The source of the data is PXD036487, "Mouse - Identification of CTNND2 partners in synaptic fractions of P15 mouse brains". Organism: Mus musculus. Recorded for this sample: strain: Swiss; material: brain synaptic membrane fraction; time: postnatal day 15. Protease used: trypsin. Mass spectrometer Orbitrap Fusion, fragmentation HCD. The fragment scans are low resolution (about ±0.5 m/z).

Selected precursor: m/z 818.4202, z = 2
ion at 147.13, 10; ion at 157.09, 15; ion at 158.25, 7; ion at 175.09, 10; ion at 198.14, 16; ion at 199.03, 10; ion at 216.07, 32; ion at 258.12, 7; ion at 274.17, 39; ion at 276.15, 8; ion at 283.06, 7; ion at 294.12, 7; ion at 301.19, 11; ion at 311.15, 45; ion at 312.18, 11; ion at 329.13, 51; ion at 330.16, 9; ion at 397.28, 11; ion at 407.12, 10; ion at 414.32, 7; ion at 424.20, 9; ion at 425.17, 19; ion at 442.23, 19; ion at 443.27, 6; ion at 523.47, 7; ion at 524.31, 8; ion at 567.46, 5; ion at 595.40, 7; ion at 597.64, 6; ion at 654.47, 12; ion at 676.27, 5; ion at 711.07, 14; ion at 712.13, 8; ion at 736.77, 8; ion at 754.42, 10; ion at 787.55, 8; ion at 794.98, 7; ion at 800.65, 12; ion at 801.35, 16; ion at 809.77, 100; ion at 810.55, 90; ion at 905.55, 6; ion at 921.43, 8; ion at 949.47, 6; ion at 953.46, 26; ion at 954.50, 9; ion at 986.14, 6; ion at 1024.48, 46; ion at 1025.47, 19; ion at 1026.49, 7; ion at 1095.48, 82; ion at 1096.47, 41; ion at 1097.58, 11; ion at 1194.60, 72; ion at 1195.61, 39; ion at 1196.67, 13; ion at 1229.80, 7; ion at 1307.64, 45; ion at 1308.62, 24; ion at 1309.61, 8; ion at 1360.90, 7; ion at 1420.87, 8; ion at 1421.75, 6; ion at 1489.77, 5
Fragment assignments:
| m/z | ion |
|---|---|
| 147.13 | y1 +K |
| 276.15 | y2 +E |
| 407.12 | y3 +M |
| 953.46 | y8 |
| 1024.48 | y9 +A |
| 1095.48 | y10 +A |
| 1194.60 | y11 +V |
| 597.64 | y11^2+ |
| 1307.64 | y12 +I |
| 654.47 | y12^2+ |
| 711.07 | y13^2+ +I |
| 754.42 | y14^2+ +S |
| 216.07 | b2 +QS |
| 329.13 | b3 +I |
| 442.23 | b4 +I |
| 1229.80 | b12 |
| 258.12 | y2-H2O |
| 198.14 | b2-H2O |
| 311.15 | b3-H2O |
| 424.20 | b4-H2O |
| 425.17 | b4-NH3 |
| 524.31 | b5-NH3 |
| 595.40 | b6-NH3 |
| 301.19 | a3 |
| 414.32 | a4 |
| 809.77 | precursor-H2O^2+ |
| 443.27 | b4 isotope |
| 954.50 | y8 isotope |
| 1025.47 | y9 isotope |
| 1096.47 | y10 isotope |
| 1195.61 | y11 isotope |
| 1308.62 | y12 isotope |
Proposed sequence: QSIIVAASSRSEMEK - firm, 99%
Elemental formula: C67H118N20O25S
Precursor error: -2.4 ppm
Matched intensity: 68%
Bonds covered: 10 of 14
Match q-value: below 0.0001
Protein: FERM, ARHGEF and pleckstrin domain-containing protein 1 (Farp1, F8VPU2)
Position in protein: 835-849